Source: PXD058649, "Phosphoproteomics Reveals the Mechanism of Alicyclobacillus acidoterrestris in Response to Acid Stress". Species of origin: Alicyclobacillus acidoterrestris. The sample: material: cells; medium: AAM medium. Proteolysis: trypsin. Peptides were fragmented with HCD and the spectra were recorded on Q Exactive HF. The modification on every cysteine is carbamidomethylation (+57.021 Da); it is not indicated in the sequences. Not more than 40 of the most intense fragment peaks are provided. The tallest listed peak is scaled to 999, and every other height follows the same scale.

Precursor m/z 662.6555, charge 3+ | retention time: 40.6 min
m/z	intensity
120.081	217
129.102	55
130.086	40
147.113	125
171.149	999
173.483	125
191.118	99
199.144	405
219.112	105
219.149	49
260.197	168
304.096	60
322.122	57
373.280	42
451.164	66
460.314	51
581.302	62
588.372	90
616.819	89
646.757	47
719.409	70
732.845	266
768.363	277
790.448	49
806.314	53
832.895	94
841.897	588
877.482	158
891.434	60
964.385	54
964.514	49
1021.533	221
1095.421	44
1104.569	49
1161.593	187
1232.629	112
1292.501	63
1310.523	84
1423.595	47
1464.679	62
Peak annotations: y1 (147.113), y2 (260.197), y3 (373.280), y4 (460.314), y6 (588.372), y7 (719.409), y8 (790.448), y9 (877.482), y10 (964.514), y11 (1021.533), b2 (199.144), y1-H2O (129.102), y1-NH3 (130.086), a2 (171.149), int. FA-CO (191.118), int. FA (219.112), F immonium (120.081)
Possible identities:
1. VVFACEAGMGSSAMGASILK	secure
Calculated monoisotopic mass: 1984.9420 Da; Error: +1.3 ppm; Matched intensity: 53%; Bond coverage: 11 of 19; Protein match: PTS system mannitol-specific EIICB component (K1I37_20545, T0CZM4); Order not fixed by the main ion series: F3-M9, G15-A16